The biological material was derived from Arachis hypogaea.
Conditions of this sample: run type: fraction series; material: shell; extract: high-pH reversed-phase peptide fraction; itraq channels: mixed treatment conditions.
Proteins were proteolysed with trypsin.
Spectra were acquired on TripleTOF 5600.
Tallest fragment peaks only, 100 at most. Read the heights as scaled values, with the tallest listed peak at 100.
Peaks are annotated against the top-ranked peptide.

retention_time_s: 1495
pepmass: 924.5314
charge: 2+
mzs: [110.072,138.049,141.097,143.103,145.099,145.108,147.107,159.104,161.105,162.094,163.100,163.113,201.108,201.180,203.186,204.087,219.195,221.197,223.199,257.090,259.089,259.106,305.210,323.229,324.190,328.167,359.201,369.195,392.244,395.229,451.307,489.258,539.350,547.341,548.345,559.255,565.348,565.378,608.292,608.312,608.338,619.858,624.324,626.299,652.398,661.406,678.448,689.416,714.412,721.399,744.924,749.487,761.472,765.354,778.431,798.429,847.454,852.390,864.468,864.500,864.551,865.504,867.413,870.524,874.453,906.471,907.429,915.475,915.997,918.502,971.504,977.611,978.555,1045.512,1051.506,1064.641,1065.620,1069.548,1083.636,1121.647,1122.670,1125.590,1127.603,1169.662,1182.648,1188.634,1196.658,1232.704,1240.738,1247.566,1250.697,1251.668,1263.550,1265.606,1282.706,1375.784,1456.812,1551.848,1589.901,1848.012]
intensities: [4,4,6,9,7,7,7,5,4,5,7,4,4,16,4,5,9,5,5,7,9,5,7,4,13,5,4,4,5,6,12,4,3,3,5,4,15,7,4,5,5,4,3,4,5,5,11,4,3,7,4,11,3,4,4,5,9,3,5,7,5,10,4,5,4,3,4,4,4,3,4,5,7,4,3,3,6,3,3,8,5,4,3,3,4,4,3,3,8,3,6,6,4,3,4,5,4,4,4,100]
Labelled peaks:
- b1, 392.244
- y2-NH3, 548.345
- b3, 608.312
- y3, 652.398
- b4, 721.399
- b5, 778.431
- b6-H2O, 847.454
- precursor-NH3 2+, 915.997
- b7, 978.555
- b8, 1125.590
- b9, 1196.658
- y9, 1240.738
- y11, 1456.812
First choice: [+304.2054]-STDLGSIFASNK[+304.2054] [0.90]
Monoisotopic mass: 1847.0250 Da
Matched intensity: 11%
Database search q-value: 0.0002
Source protein: Protein kinase domain-containing protein (Ahy_A10g047996, A0A445B3Z7)
Protein's organism: Arachis hypogaea